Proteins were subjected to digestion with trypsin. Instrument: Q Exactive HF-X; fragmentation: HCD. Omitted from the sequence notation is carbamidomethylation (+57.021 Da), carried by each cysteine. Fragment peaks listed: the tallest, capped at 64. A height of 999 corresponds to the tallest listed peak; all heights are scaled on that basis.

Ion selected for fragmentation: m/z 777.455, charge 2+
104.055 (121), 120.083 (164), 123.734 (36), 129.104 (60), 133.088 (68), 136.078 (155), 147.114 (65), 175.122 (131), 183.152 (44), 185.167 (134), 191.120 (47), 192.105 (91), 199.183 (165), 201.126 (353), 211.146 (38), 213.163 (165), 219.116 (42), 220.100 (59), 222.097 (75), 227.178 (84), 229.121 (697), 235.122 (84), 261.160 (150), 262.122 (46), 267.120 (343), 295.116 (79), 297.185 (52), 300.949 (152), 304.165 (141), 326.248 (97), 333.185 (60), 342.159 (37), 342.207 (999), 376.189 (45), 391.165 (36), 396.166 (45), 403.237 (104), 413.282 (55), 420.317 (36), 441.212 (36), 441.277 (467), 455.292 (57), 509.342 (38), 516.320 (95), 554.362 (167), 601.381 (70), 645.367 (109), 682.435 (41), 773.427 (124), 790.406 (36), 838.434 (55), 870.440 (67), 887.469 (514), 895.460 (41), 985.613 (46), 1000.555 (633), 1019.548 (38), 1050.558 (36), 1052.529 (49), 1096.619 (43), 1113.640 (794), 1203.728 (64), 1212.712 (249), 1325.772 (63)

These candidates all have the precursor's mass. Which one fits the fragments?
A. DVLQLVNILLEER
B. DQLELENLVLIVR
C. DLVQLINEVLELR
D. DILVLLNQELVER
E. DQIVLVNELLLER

Best fit: D

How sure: probable
Interpreted peaks:
342.207 → b3
1113.640 → y9
229.121 → b2
1000.555 → y8
887.469 → y7
441.277 → b4
201.126 → a2
1212.712 → y10
554.362 → b5
199.183 → int(IL-CO)
213.163 → int(LV)
304.165 → y2
185.167 → int(LV-CO)
175.122 → y1
773.427 → y6
645.367 → y5
403.237 → y3
326.248 → int(ILV)
516.320 → y4
227.178 → int(IL)
870.440 → y7-NH3
413.282 → a4
1096.619 → y9-NH3